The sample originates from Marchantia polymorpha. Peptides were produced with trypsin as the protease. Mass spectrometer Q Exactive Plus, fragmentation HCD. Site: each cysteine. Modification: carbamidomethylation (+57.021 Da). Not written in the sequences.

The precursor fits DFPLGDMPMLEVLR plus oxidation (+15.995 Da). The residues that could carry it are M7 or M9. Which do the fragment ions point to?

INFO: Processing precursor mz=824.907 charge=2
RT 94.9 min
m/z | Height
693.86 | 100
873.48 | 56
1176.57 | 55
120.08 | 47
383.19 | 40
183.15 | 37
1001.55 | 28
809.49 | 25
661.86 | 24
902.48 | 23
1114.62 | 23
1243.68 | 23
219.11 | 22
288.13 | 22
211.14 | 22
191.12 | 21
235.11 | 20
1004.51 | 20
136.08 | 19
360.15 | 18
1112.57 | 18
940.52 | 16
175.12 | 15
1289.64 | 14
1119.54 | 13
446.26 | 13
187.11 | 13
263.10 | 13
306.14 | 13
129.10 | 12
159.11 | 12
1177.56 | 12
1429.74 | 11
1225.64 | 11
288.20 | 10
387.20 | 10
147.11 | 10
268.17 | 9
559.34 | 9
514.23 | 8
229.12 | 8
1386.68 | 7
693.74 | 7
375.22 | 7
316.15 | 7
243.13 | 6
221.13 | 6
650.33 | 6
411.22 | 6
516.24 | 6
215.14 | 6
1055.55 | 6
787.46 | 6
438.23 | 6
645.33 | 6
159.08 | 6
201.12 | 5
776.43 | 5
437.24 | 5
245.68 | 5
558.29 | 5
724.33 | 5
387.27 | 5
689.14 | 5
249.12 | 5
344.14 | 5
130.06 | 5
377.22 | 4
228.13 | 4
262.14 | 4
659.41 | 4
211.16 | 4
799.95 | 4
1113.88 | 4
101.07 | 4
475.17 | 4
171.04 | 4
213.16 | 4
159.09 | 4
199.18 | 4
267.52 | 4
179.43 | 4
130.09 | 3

The peptide is DFPLGDMPM[+15.9949]LEVLR; the site is M9. The modification must be on M9, not on M7, to fit y7++ at 437.24, y6 at 776.43 and y7 at 873.48.

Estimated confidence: 99%
Peak assignments: 120.08 -> Imm-F | 175.12 -> y1 | 235.11 -> a2 | 263.10 -> b2 | 268.17 -> PLG internal | 288.20 -> y2 | 360.15 -> b3 | 383.19 -> PLGD internal | 387.27 -> y3 | 437.24 -> y7++ | 645.33 -> y11++ | 661.86 -> y12-CH4SO++ | 693.86 -> y12++ | 776.43 -> y6 | 809.49 -> y7-CH4SO | 873.48 -> y7 | 940.52 -> y8-CH4SO | 1004.51 -> y8 | 1055.55 -> y9-CH4SO | 1112.57 -> y10-CH4SO | 1119.54 -> y9 | 1176.57 -> y10 | 1225.64 -> y11-CH4SO | 1289.64 -> y11 | 1386.68 -> y12
Probably co-isolated: FASVELVDEVIALDK (2+), giving 147.11 -> y1 | 219.11 -> b2 | 262.14 -> y2 | 306.14 -> b3 | 375.22 -> y3 | 446.26 -> y4 | 559.34 -> y5 | 787.46 -> y7 | 902.48 -> y8 | 1001.55 -> y9 | 1114.62 -> y10 | 1243.68 -> y11